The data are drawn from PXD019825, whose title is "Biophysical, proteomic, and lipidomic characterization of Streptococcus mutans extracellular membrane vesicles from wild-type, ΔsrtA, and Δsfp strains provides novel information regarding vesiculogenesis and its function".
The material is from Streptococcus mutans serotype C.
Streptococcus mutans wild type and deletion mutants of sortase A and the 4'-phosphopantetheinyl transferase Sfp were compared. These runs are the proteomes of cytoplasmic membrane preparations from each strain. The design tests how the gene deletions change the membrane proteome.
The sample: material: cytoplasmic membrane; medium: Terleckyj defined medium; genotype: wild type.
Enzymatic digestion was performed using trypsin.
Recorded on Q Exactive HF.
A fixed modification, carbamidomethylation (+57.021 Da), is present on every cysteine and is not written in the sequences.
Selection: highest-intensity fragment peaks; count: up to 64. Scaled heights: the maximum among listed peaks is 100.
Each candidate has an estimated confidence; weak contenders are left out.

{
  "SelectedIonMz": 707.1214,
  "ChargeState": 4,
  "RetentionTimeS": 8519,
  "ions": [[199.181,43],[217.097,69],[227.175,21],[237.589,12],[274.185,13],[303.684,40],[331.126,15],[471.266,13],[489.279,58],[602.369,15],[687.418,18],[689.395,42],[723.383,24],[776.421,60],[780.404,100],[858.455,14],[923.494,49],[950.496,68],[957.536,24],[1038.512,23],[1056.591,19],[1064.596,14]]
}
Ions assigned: y2 at 274.185, y4 at 489.279, y5 at 602.369, y6 at 689.395, y7 at 776.421, y8 at 923.494, y9 at 1038.512, b2 at 227.175, y4-H2O at 471.266, a2 at 199.181
Sequence: LIVDTLTNAYVLLDNEDFSSLTNVR
ID confidence: 0.90
Other possibilities: none
PTMs: none
Molecular formula: C125H201N31O43
Bond coverage: 8 of 24
From protein: DNA repair protein RecN (recN, Q8DVB0)
Position in protein: 224-248
Neutral mass: 2824.456 Da
Residues the ladder does not order: V3-E16, T22-N23, V24-R25